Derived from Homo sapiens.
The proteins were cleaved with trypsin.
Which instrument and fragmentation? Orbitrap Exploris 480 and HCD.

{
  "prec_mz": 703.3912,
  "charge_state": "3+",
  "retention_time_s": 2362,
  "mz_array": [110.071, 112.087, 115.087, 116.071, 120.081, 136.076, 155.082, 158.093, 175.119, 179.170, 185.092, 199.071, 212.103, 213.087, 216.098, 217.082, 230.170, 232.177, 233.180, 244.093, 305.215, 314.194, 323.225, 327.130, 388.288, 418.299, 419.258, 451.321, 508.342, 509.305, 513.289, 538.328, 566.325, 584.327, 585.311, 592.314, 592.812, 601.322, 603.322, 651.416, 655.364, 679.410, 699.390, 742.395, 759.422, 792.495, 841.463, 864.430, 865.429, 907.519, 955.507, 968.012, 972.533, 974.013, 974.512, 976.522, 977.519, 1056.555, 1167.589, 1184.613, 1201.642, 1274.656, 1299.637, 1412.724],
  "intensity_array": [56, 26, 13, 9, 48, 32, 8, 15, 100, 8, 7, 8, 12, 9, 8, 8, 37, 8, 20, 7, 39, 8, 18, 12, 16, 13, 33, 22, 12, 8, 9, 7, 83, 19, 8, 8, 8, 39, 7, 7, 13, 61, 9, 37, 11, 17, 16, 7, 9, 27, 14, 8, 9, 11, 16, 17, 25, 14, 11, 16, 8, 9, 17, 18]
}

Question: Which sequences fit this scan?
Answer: [TMTpro]-NFILDQTNVSAAAQRR - very strong, 99%

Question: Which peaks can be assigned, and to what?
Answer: 175.119 y1+, 759.422 y7+, 972.533 y9+, 1201.642 y11+, 601.322 y11++, 419.258 b1+, 566.325 b2+, 679.410 b3+, 792.495 b4+, 907.519 b5+, 158.093 y1-NH3+, 314.194 y2-NH3+, 513.289 y4-NH3+, 584.327 y5-NH3+, 655.364 y6-NH3+, 742.395 y7-NH3+, 841.463 y8-NH3+, 955.507 y9-NH3+, 1056.555 y10-NH3+, 1184.613 y11-NH3+, 592.314 y11-H2O++, 592.812 y11-NH3++, 1299.637 y12-NH3+, 1412.724 y13-NH3+, 538.328 a2+, 651.416 a3+, 216.098 int. TN, 244.093 int. DQ, 112.087 Imm-R-NH3, 120.081 Imm-F, 305.215 cleaved tag

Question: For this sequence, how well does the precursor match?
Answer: Calculated m/z 703.3892 implies an error of +2.8 ppm.

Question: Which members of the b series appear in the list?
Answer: b1, b2, b3, b4 and b5.

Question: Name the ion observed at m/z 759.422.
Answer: m/z 759.422 is y7+: the last 7 residues (SAAAQRR), charge 1+.